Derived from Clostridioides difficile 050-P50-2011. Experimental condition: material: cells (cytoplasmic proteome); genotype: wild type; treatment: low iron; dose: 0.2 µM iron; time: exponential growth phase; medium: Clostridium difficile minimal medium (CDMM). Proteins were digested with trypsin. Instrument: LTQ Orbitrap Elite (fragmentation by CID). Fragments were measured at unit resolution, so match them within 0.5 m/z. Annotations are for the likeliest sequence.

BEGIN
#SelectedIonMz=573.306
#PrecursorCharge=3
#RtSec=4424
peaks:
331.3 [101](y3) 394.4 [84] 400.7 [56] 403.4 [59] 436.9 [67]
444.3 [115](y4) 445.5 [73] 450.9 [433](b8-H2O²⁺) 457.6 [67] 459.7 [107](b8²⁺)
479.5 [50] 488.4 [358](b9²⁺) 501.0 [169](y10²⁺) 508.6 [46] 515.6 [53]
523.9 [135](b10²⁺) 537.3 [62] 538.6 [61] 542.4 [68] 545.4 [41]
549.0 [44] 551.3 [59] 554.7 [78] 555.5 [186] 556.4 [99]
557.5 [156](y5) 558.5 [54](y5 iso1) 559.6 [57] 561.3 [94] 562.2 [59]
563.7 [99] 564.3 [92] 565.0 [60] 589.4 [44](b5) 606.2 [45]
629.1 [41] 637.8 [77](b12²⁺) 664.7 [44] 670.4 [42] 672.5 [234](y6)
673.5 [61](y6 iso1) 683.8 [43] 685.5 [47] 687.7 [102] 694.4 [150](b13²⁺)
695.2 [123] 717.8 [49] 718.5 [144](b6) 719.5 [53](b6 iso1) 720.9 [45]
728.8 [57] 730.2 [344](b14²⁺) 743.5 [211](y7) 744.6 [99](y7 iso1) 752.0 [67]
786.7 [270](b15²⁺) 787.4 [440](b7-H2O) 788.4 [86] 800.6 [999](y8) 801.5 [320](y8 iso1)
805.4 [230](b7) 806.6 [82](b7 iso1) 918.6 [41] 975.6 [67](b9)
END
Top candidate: M[Oxidation]AQELESLGADIIAIK
Probability: 0.99
Modifications: oxidation on M1
Theoretical neutral mass: 1716.8968 Da
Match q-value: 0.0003